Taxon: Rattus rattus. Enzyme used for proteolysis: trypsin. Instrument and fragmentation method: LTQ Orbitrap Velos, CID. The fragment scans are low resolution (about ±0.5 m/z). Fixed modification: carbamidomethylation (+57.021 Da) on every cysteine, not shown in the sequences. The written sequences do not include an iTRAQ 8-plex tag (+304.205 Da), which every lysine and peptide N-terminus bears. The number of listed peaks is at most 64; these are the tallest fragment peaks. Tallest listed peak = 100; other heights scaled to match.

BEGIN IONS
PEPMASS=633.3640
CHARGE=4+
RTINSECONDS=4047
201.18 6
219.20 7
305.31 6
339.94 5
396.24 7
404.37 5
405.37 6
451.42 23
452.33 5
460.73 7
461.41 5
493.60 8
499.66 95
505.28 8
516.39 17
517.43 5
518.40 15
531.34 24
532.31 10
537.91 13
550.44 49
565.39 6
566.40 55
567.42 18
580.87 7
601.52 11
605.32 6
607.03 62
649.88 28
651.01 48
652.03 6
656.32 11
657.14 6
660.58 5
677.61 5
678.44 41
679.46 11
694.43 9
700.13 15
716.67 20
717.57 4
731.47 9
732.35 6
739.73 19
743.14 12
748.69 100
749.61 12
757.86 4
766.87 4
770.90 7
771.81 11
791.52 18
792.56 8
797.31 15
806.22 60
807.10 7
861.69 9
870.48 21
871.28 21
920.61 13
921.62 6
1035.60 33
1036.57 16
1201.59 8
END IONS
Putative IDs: {"PEFLEDPSVLTKDK": "90%"}
Modified residues: only the fixed ones
Chemical formula: C94[13C]21H188N25[15N]3O34
Explained intensity: 74%
Bond coverage: 11 of 13
From protein: Lamina-associated polypeptide 2, isoform beta (Tmpo, Q62733)
Residues: 2-15
Residues the ladder does not order: P1-E2, S8-V9
Marked peaks: 451.42 -> y1+; 452.33 -> y1+ isotope; 499.66 -> y8+++; 518.40 -> b6++; 531.34 -> b2+; 532.31 -> b2+ isotope; 537.91 -> y9+++; 550.44 -> y4++; 566.40 -> y2+; 567.42 -> y2+ isotope; 601.52 -> b8-H2O++; 607.03 -> y5++; 651.01 -> b9-H2O++; 678.44 -> b3+; 679.46 -> b3+ isotope; 700.13 -> y7++; 716.67 -> b10++; 739.73 -> y8-H2O++; 748.69 -> y8++; 766.87 -> b11++; 791.52 -> b4+; 792.56 -> b4+ isotope; 806.22 -> y9++; 861.69 -> y10-H2O++; 870.48 -> y10++; 920.61 -> b5+; 921.62 -> b5+ isotope; 1035.60 -> b6+; 1036.57 -> b6+ isotope; 1201.59 -> b8-H2O+